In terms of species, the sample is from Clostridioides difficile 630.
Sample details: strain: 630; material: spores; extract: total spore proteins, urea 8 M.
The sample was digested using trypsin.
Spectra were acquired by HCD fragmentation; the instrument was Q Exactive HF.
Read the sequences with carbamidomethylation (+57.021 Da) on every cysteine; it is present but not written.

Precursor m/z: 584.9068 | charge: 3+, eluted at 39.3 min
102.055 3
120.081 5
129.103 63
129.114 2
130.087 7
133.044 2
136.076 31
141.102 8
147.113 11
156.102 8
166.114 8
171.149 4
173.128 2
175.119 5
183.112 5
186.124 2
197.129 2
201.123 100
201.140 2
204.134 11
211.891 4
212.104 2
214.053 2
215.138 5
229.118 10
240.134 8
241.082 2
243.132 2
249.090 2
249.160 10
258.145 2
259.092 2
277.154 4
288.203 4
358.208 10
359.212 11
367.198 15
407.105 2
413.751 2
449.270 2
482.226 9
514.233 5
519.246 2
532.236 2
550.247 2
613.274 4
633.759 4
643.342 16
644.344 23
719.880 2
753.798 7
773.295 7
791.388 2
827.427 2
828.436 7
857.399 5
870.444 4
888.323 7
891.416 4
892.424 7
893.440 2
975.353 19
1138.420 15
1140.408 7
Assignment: DIEEKYSDCMDYGK
Probability: 99%
Calculated mass: 1751.7019 Da
Precursor mass error: -1.9 ppm
Intensity explained: 63%
Cleavages seen: 10 of 13
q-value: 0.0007
From protein: ATP/GTP-binding protein (CD630_32980, Q180E2)
Protein positions: 152-165
Observed mass: 1751.699 Da
Ion assignments:
102.055 3 E immonium
120.081 5 ?
129.103 63 y1-H2O
129.114 2 ?
130.087 7 y1-NH3
133.044 2 C(cam) immonium
136.076 31 Y immonium
141.102 8 ?
147.113 11 y1
156.102 8 ?
166.114 8 ?
171.149 4 ?
173.128 2 ?
175.119 5 ?
183.112 5 ?
186.124 2 y2-H2O
197.129 2 ?
201.123 100 a2
201.140 2 ?
204.134 11 y2
211.891 4 ?
212.104 2 ?
214.053 2 ?
215.138 5 int(IE-CO)
229.118 10 b2
240.134 8 int(EK-H2O)
241.082 2 int(EE-H2O)
243.132 2 int(IE)
249.090 2 ?
249.160 10 ?
258.145 2 int(EK)
259.092 2 int(EE)
277.154 4 ?
288.203 4 ?
358.208 10 ?
359.212 11 ?
367.198 15 y3
407.105 2 int(DCM)
413.751 2 ?
449.270 2 ?
482.226 9 y4
514.233 5 ?
519.246 2 ?
532.236 2 ?
550.247 2 ?
613.274 4 ?
633.759 4 y10²⁺
643.342 16 ?
644.344 23 ?
719.880 2 ?
753.798 7 y12-H2O²⁺
773.295 7 y6
791.388 2 ?
827.427 2 ?
828.436 7 ?
857.399 5 ?
870.444 4 ?
888.323 7 y7
891.416 4 ?
892.424 7 ?
893.440 2 ?
975.353 19 y8
1138.420 15 y9
1140.408 7 ?